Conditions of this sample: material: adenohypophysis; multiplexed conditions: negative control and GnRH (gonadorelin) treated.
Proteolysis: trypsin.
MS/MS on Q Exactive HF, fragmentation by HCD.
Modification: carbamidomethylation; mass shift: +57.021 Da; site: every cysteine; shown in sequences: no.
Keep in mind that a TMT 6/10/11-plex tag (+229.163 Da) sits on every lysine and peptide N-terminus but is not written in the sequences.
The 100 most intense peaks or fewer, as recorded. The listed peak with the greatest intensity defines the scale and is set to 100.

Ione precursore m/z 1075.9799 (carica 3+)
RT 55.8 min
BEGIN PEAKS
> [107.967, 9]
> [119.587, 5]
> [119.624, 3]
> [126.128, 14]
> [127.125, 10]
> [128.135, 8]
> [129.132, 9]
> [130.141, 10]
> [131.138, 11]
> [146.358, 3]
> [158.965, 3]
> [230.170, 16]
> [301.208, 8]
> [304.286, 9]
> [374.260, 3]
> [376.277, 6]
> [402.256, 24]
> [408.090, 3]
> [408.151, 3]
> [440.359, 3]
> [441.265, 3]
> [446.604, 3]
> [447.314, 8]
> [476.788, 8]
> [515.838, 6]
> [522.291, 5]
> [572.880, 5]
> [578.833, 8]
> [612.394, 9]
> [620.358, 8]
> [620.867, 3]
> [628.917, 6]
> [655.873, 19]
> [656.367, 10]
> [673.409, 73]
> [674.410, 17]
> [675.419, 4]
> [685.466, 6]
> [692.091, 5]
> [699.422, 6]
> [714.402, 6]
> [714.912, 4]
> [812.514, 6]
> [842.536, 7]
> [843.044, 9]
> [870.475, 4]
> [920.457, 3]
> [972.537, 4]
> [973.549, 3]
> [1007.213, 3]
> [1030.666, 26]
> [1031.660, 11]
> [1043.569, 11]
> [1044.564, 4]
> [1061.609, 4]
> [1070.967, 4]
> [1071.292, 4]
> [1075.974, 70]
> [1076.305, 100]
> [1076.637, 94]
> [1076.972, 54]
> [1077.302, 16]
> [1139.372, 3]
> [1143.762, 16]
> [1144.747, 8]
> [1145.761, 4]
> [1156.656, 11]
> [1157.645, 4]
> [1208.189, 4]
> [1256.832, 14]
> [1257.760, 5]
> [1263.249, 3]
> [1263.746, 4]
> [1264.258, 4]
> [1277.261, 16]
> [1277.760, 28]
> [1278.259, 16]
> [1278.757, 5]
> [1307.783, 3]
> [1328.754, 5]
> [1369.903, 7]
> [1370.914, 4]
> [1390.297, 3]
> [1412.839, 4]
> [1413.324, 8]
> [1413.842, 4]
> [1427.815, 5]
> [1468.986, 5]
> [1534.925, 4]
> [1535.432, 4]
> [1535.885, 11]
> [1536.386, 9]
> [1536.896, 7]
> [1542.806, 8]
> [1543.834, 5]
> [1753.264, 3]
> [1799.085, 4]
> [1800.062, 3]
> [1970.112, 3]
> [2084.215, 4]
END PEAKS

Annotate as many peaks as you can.
126.128 → reporter
127.125 → reporter
128.135 → reporter
129.132 → reporter
130.141 → reporter
131.138 → reporter
230.170 → tag ion
301.208 → b1
374.260 → a2
376.277 → y1
402.256 → b2
447.314 → y2
515.838 → y5++
612.394 → b4
628.917 → y7++
673.409 → y4
674.410 → y4 isotope
675.419 → y4 2nd isotope
685.466 → y8++
699.422 → b5
812.514 → b6
842.536 → y11++
843.044 → y11++ isotope
972.537 → b7
1030.666 → y5
1031.660 → y5 isotope
1043.569 → b8
1044.564 → b8 isotope
1075.974 → precursor+++
1076.305 → precursor+++ isotope
1076.637 → precursor+++ 2nd isotope
1076.972 → precursor+++ 3rd isotope
1143.762 → y6
1156.656 → b9
1256.832 → y7
1277.261 → b20++
1277.760 → b20++ isotope
1278.259 → b20++ 2nd isotope
1278.757 → b20++ 3rd isotope
1307.783 → y20++
1328.754 → b11
1369.903 → y8
1370.914 → y8 isotope
1390.297 → b22++
1412.839 → y22++
1427.815 → b12
1468.986 → y9
1799.085 → y12
1970.112 → b17

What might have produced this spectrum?
ATPLSLCALTAVDQSVLLLKPEAK
Reliability: confident

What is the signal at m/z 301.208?
The ion at m/z 301.208 is b1, corresponding to the first residue (A), charge 1+.

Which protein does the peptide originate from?
Alpha-1-macroglobulin (A1m, Q63041), residues 588 to 611 (not unique: other genes encoding it, 1).